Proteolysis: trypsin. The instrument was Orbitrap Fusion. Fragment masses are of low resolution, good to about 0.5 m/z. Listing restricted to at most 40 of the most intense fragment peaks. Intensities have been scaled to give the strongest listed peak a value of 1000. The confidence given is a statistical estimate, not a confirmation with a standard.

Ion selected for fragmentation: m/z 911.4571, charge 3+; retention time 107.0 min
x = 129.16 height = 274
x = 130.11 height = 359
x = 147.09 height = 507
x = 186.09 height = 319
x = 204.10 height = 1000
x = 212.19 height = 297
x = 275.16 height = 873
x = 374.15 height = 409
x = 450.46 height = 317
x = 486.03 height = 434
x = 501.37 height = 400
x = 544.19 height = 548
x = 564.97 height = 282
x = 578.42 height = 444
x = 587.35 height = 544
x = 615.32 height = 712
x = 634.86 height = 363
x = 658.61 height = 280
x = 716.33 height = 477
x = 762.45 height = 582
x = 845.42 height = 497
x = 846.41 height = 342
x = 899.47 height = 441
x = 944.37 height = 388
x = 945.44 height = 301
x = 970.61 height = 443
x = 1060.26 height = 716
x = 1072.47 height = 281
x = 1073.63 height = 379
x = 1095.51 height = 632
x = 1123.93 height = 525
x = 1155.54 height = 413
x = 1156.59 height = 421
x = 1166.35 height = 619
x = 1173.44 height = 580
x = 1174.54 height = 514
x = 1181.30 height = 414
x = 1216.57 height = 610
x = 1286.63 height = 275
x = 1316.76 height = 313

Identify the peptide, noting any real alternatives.
#1 MREIADEVGATLMVDMAHFAGLVAGK - secure

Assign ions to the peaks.
204.10 (y2), 275.16 (y3), 615.32 (y7), 1216.57 (y12), 762.45 (y8), 1173.44 (b11), 544.19 (y6), 587.35 (b11^2+), 1123.93 (b21^2+), 1174.54 (b11 iso1), 147.09 (y1), 845.42 (b7), 716.33 (b6), 970.61 (y10), 899.47 (y9), 1155.54 (b11-H2O), 374.15 (y4), 501.37 (b9^2+), 944.37 (b8 or y19^2+), 846.41 (b7 iso1), 186.09 (y2-H2O), 450.46 (y9^2+), 1072.47 (b10), 658.61 (y13^2+), 1286.63 (b12), 129.16 (y1-H2O or y3-H2O^2+)

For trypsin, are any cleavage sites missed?
After R2; 1 in total.

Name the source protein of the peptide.
Serine hydroxymethyltransferase (glyA, A0R2V7), residues 245 to 270.